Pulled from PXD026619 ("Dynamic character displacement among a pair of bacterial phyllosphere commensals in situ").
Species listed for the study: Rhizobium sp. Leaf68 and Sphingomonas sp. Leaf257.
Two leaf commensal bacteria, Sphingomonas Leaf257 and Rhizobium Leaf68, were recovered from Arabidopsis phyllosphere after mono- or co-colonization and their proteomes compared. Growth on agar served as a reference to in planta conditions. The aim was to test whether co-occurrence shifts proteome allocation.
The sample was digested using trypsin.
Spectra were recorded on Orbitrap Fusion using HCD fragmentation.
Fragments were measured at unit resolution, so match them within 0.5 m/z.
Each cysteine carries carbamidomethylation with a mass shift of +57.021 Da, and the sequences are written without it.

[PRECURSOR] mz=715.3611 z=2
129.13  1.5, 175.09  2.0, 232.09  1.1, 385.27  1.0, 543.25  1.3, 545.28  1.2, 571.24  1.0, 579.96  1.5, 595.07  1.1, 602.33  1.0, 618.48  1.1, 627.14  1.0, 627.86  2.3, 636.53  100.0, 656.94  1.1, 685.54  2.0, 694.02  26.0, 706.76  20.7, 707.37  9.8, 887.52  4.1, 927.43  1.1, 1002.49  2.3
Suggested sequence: [Carbamyl]-DIRDGGGNGSIIGR
Match confidence: 85%
Next best: nothing close
Modifications: carbamylation on the N-terminus
Share of listed intensity explained: 61%
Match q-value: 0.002
Assignments:
y1	175.09
y2	232.09
b4	543.25
y5	545.28
y6	602.33
y13^2	636.53
y10	887.52
y11	1002.49